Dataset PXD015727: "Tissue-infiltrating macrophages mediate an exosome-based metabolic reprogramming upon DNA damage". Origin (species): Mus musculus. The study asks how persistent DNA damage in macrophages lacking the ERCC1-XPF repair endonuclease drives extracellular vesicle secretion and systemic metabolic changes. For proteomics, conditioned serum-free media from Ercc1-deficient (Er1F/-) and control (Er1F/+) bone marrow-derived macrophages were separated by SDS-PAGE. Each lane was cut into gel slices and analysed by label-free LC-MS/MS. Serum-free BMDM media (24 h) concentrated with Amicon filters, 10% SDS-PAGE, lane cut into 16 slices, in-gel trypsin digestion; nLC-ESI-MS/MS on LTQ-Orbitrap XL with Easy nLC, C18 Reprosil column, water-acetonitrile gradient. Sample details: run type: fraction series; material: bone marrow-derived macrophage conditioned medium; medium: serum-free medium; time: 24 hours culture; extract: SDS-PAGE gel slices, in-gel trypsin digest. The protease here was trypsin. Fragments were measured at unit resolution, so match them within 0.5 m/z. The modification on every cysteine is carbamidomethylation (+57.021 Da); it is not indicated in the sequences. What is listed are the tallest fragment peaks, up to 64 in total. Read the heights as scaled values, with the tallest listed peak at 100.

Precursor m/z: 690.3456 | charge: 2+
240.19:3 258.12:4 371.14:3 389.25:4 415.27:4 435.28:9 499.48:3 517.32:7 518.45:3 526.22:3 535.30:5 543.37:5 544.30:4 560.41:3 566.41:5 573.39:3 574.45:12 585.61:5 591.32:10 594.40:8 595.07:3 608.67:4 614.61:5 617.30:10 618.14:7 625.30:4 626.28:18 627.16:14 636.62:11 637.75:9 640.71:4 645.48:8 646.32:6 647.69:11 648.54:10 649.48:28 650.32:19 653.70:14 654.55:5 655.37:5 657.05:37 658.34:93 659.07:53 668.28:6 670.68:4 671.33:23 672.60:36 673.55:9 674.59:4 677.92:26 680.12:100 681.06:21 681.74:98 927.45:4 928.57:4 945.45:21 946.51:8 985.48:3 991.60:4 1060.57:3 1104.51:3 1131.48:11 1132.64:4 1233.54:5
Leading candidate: TM[+15.9949]ADGNEKKLEK, probability 99%
Modified residues: oxidation on M2
Elemental formula: C56H98N16O22S
Backbone bonds with an ion: 8 of 11
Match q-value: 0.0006
Source protein: 14-3-3 protein eta (Ywhah, P68510)
Location: 70-81
Neutral mass: 1378.677 Da
Order taken from the database: T1-M2, G5-E7
Peaks accounted for: 681.74 -> p-H2O^2; 945.45 -> y8; 1131.48 -> y10; 617.30 -> b11^2; 435.28 -> b4; 645.48 -> y5; 946.51 -> y8 13C; 517.32 -> y4; 566.41 -> y10^2; 1233.54 -> b11; 389.25 -> y3; 1132.64 -> y10 13C; 928.57 -> y8-NH3; 258.12 -> y2-H2O; 927.45 -> y8-H2O; 1104.51 -> b10; 1060.57 -> y9; 371.14 -> y3-H2O